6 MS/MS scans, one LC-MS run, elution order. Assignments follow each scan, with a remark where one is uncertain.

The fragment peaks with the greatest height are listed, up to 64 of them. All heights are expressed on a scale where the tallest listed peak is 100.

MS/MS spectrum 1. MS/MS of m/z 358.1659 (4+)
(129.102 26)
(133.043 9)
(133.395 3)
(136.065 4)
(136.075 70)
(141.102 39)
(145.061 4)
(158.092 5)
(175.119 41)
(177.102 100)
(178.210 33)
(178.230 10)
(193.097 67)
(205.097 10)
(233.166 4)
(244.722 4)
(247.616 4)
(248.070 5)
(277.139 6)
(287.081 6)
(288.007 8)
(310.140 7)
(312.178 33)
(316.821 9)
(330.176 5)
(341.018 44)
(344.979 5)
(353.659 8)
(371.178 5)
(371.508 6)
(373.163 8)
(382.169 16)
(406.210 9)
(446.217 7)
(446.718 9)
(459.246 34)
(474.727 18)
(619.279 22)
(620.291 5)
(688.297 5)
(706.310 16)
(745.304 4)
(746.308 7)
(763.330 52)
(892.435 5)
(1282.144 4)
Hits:
#1 GFGYK[GG]GSC[Carbamidomethyl]FHR [99%]
Modifications: a diglycine remnant of ubiquitin on K5 and carbamidomethylation on C8
Explained intensity: 58%
Bonds covered: 7 of 10
Identified fragments: 175.119 (y1 +R), 312.178 (y2 +H), 459.246 (y3 +F), 619.279 (y4 +C[Carbamidomethyl]), 310.140 (y4 2+), 706.310 (y5 +S), 353.659 (y5 2+), 763.330 (y6 +G), 382.169 (y6 2+), 205.097 (b2 +GF), 158.092 (y1-NH3), 688.297 (y5-H2O), 746.308 (y6-NH3), 373.163 (y6-H2O 2+), 177.102 (a2), 145.061 (int(GS)), 248.070 (int(SC[Carbamidomethyl])), 406.210 (int(YK[GG])), 133.043 (immonium C(cam)), 136.075 (immonium Y)

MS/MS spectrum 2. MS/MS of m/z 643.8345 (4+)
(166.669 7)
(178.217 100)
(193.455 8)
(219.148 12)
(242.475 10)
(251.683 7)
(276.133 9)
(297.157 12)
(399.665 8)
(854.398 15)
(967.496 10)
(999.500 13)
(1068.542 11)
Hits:
#1 VFQSLPHENK[GG]PLTLSNYQTNK [60%]
#2 another sequence or form [40%]
Identified fragments: 854.398 (y7), 967.496 (y8 +L), 1068.542 (y9 +T), 999.500 (y16 2+), 219.148 (a2)

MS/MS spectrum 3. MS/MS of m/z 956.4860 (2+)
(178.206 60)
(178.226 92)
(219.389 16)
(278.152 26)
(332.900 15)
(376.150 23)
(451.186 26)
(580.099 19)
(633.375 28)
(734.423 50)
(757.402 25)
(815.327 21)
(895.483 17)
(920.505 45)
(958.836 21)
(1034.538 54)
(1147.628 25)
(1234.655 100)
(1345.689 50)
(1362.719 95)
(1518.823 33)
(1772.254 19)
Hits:
#1 YTEGVQSLNWTK[GG]IMK [99%]
Modifications: a diglycine remnant of ubiquitin on K12
Explained intensity: 65%
Bonds covered: 10 of 14
Identified fragments: 278.152 (y2 +MK), 633.375 (y4 +K[GG]I), 734.423 (y5 +T), 920.505 (y6 +W), 1034.538 (y7 +N), 1147.628 (y8 +L), 1234.655 (y9 +S), 1362.719 (y10 +Q), 1518.823 (y12 +GV), 451.186 (b4), 1345.689 (y10-NH3), 376.150 (b3-H2O)

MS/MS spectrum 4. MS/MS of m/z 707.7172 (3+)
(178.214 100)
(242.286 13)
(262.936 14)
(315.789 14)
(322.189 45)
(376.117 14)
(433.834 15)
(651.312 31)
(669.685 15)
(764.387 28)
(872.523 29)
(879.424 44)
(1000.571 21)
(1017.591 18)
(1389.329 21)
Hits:
#1 KLQFLELQK[GG]DLVDDFR [90%]
Modifications: a diglycine remnant of ubiquitin on K9
Explained intensity: 47%
Bonds covered: 6 of 15
Identified fragments: 322.189 (y2 +FR), 651.312 (y5 +VDD), 764.387 (y6 +L), 879.424 (y7 +D), 872.523 (b7), 1000.571 (b8 +Q)

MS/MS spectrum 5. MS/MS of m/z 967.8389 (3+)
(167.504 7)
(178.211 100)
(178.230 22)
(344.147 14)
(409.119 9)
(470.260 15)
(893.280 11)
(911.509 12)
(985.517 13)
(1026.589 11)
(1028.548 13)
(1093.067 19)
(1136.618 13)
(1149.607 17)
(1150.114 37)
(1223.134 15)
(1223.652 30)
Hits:
#1 LDDLFLESFEITDVKPLK[GG]GDHLSR [90%]
Modifications: a diglycine remnant of ubiquitin on K18
Explained intensity: 36%
Bonds covered: 6 of 23
Identified fragments: 1136.618 (y9), 1028.548 (y17 2+), 1093.067 (y18 2+ +E), 1149.607 (y19 2+ +L), 1223.134 (y20 2+ +F), 344.147 (b3 +LDD), 1150.114 (y19 2+ 13C)

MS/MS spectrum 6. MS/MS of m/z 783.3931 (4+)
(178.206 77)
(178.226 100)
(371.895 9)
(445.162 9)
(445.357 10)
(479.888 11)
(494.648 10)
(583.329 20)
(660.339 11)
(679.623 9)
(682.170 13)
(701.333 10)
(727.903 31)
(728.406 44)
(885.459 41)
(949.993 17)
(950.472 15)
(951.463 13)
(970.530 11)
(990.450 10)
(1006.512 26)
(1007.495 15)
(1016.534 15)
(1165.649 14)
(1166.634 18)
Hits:
#1 VGEYWWNAILEGEEPIDIDKINK[GG]ER [80%]
#2 VGEYWWNAILEGEEPIDIDK[GG]INKER [10%]
Identified fragments for the leading candidate: 660.339 (y4), 1016.534 (y7 +DKI), 727.903 (y11 2+), 885.459 (y14 2+ +GEE), 949.993 (y15 2+ +E), 1006.512 (y16 2+ +L), 728.406 (y11 2+ 13C)

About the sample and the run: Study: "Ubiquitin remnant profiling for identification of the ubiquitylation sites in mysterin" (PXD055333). The sample analysed here came from Homo sapiens. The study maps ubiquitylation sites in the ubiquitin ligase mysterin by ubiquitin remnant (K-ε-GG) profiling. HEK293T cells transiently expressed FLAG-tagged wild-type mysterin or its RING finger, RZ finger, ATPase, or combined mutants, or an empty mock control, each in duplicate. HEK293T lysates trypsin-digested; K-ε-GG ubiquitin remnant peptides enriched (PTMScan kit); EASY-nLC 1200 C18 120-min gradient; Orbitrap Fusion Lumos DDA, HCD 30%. Protease: trypsin. Run on Orbitrap Fusion Lumos, fragmented with HCD.